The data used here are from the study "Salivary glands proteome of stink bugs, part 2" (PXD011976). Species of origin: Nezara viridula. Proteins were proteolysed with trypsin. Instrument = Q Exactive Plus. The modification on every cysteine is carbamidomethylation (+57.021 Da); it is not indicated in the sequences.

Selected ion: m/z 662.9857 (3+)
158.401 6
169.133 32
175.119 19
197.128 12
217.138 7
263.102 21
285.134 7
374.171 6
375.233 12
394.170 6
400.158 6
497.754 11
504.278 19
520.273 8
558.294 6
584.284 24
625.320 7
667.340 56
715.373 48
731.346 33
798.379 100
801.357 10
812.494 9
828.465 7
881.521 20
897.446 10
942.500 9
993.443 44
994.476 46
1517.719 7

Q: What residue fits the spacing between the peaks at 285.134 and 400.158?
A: Peak-to-peak difference 115.024; matches aspartate (D), residue mass 115.027.

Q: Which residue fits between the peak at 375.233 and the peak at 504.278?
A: The spacing of 129.045 matches glutamate (E), whose residue mass is 129.043.

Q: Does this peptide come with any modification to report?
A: No, none.

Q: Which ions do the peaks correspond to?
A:
798.379: y6
667.340: y5
993.443: b8
731.346: b6
169.133: int. PV-CO
584.284: b5
263.102: int. FD
504.278: y4
175.119: y1
375.233: y3
197.128: int. PV
497.754: y8++
897.446: y7
285.134: b2
400.158: b3

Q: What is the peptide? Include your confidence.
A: FHDLAFFDPVMYESLR
Chance of being right: 99%
Competing matches: -